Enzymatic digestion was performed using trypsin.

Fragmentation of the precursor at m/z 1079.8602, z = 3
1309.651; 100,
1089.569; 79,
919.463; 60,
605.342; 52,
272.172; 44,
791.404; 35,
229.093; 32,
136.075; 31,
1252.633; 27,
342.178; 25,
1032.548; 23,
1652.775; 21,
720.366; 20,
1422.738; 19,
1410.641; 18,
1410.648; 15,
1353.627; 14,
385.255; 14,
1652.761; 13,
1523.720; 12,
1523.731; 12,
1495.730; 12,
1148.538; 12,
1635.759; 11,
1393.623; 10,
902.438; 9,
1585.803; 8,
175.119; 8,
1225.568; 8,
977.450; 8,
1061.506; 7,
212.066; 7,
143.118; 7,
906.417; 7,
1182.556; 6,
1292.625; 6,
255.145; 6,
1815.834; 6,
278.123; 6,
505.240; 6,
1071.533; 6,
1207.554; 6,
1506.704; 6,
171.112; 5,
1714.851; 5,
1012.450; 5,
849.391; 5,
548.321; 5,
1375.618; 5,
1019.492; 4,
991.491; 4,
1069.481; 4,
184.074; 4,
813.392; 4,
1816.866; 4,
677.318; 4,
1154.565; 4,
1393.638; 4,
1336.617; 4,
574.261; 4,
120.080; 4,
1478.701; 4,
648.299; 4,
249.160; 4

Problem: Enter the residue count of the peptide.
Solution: 28 amino acid residues.

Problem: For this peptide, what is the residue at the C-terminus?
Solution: Residue: arginine (R).

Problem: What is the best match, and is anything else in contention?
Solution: NNLYSTFHTFQGIEYLGYGIQADGYIPR (0.99)

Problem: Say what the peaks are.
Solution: 120.080: immonium F, 136.075: immonium Y, 143.118: internal GI-CO, 171.112: internal GI, 175.119: y1, 212.066: b2-NH3, 229.093: b2, 255.145: y2-NH3, 272.172: y2, 342.178: b3, 385.255: y3, 505.240: b4, 548.321: y4, 574.261: b5-H2O, 605.342: y5, 677.318: b11^2, 720.366: y6, 791.404: y7, 902.438: y8-NH3, 919.463: y8, 977.450: b8, 1032.548: y9, 1071.533: y19-H2O^2, 1089.569: y10, 1207.554: b10-H2O, 1225.568: b10, 1252.633: y11, 1292.625: y12-NH3, 1309.651: y12, 1353.627: b11, 1393.623: b12-NH3, 1410.641: b12, 1422.738: y13, 1495.730: a13, 1506.704: b13-NH3, 1523.720: b27-NH3^2, 1523.731: b13, 1585.803: y14, 1635.759: b14-NH3, 1652.775: b14, 1714.851: y15, 1815.834: b15

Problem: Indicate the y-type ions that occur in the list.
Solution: y1, y2, y3, y4, y5, y6, y7, y8, y9, y10, y11, y12, y13, y14 and y15.